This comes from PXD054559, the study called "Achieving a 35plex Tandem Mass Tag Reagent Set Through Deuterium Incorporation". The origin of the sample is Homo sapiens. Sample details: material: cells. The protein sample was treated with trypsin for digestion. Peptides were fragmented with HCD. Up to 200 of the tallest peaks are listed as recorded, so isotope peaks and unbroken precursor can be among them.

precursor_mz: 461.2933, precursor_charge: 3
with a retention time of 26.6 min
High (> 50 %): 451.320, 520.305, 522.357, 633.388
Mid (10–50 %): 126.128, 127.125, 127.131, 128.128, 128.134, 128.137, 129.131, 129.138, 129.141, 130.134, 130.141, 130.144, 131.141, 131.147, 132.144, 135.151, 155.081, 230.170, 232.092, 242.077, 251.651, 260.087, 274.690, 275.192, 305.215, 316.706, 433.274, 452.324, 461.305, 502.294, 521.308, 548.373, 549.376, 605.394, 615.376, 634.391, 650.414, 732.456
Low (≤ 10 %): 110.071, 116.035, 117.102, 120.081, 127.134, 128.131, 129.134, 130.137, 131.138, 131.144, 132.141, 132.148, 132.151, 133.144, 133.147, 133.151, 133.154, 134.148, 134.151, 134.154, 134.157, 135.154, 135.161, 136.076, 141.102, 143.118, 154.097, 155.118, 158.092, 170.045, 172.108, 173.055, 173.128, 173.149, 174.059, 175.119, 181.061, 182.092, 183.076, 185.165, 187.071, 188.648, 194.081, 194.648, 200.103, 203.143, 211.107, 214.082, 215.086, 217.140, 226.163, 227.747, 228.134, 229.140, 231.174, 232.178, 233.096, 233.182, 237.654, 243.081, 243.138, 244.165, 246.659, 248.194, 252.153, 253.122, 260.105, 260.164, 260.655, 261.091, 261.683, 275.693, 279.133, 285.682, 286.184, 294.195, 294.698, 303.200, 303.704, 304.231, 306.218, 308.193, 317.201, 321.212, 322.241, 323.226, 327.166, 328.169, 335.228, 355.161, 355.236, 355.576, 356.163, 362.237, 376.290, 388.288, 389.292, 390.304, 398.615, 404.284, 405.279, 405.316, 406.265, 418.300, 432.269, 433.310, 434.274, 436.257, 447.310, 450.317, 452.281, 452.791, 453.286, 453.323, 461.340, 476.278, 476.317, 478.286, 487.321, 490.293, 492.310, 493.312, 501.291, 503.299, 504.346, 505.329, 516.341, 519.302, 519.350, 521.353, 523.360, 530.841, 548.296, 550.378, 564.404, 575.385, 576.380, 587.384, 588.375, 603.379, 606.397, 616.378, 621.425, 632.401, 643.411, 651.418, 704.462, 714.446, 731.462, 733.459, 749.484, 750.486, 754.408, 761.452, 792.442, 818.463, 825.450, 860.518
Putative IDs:
1. [+304.2071]-QSIVQAK[+304.2071] [99%]
Modified residues: a TMTpro tag on the N-terminus and a TMTpro tag on K7
Formula: C49[13C]14H110N12[15N]4O17
Monoisotopic mass: 1380.8586 Da
Precursor error: -0.4 ppm
Explained intensity: 71%
From protein: E3 ubiquitin-protein ligase listerin (LTN1, O94822)
Location: 639-645
Precursor neutral mass: 1380.858 Da
Order taken from the database: none
Annotation:
520.31: b2+
633.39: b3+
451.32: y1+
522.36: y2+
433.27: b1+
127.13: reporter
502.29: b2-H2O+
130.14: reporter
128.13: reporter
130.13: reporter
127.13: reporter
129.13: reporter
129.14: reporter
128.13: reporter
605.39: a3+
650.41: y3+
634.39: b3+ isotope
131.15: reporter
126.13: reporter
732.46: b4+
305.22: tag ion
452.32: y1+ isotope
615.38: b3-H2O+
135.15: reporter
130.14: reporter
131.14: reporter
521.31: b2+ isotope
129.14: reporter
132.14: reporter
128.14: reporter
492.31: a2+
133.15: reporter
228.13: int VQ
133.15: reporter
133.15: reporter
134.15: reporter
135.16: reporter
129.13: reporter
132.14: reporter
130.14: reporter
132.15: reporter
127.13: reporter
134.15: reporter
128.13: reporter
523.36: y2+ isotope
131.14: reporter
135.15: reporter
134.15: reporter
632.40: y3-H2O+
134.16: reporter
133.14: reporter
749.48: y4+
131.14: reporter
132.15: reporter
503.30: b2-H2O+ isotope
226.16: y1++
606.40: a3+ isotope
405.28: a1+
733.46: b4+ isotope
651.42: y3+ isotope
434.27: b1+ isotope
317.20: y3-NH3++
505.33: y2-NH3+
616.38: b3-H2O+ isotope
433.31: y1-H2O+
172.11: int QA-CO
261.68: y2++
704.46: a4+
493.31: a2+ isotope
714.45: b4-H2O+
306.22: tag ion isotope
750.49: y4+ isotope
453.32: y1+ 2nd isotope
504.35: y2-H2O+
860.52: b5+
200.10: int QA